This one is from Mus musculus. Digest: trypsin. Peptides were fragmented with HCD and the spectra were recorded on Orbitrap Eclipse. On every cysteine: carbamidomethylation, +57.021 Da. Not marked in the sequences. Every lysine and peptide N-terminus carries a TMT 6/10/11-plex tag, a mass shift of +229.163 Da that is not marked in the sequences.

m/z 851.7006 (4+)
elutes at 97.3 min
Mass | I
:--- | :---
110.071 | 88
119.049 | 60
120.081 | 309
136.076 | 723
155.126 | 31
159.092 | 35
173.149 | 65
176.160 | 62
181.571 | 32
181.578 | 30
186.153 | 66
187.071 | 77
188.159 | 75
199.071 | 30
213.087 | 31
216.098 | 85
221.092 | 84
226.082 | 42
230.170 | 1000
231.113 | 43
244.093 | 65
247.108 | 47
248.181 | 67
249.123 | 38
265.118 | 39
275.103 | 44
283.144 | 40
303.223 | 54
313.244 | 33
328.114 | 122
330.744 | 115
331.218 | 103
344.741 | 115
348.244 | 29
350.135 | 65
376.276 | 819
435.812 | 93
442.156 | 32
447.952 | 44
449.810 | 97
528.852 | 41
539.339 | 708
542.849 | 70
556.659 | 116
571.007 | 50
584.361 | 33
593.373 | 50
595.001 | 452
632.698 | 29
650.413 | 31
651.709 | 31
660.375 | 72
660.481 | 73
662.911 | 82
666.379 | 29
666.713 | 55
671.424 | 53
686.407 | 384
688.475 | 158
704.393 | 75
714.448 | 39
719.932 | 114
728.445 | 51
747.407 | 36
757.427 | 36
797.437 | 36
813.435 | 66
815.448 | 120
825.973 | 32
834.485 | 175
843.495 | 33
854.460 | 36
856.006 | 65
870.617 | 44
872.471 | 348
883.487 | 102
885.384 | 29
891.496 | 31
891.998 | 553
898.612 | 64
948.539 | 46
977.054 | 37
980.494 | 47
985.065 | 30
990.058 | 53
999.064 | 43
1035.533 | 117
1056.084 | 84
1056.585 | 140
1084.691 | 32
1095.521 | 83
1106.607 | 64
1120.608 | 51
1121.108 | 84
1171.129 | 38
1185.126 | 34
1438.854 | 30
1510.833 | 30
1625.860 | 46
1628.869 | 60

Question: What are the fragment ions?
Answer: imm(F) at 120.081, imm(Y) at 136.076, imm(W) at 159.092, int GE at 187.071, int PD at 213.087, int TN at 216.098, int YG at 221.092, int NE-H2O at 226.082, whole tag at 230.170, int NE at 244.093, a1 at 303.223, int PDD at 328.114, b1 at 331.218, b2++ at 344.741, int EYG at 350.135, y1 at 376.276, int NPDD at 442.156, b7+++ at 447.952, b4++ at 449.810, y2 at 539.339, b5++ at 542.849, b10+++ at 556.659, b6++ at 593.373, b11+++ at 595.001, b12+++ at 632.698, a2 at 660.481, b7-NH3++ at 662.911, b13+++ at 666.379, b13+++ M+1 at 666.713, b7++ at 671.424, y3 at 686.407, b2 at 688.475, b14+++ at 704.393, b8-NH3++ at 719.932, b8++ at 728.445, b15+++ at 747.407, y4-H2O at 797.437, y4 at 815.448, b10-NH3++ at 825.973, b10++ at 834.485, y5-H2O at 854.460, a4 at 870.617, y5 at 872.471, b11-NH3++ at 883.487, b11++ at 891.998, b4 at 898.612, b12++ at 948.539, b13-H2O++ at 990.058, b13++ at 999.064, y6 at 1035.533, b14++ at 1056.084, b14++ M+1 at 1056.585, b5 at 1084.691, b15++ at 1120.608, b15++ M+1 at 1121.108, b16++ at 1185.126, b8-NH3 at 1438.854

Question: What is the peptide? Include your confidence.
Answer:
#1 TKPIWTRNPDDITNEEYGEFYK (0.99)

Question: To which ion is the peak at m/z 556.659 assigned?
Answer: You are looking at b10+++ at m/z 556.659, which corresponds to the first 10 residues (TKPIWTRNPD), charge 3+.

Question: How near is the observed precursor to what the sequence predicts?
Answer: We calculate m/z 851.6999, so the error is +0.8 ppm.

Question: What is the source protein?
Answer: Heat shock protein HSP 90-alpha (Hsp90aa1, P07901), residues 294 to 315.

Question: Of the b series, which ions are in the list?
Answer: b1, b2, b4, b5, b6, b7, b8, b10, b11, b12, b13, b14, b15 and b16.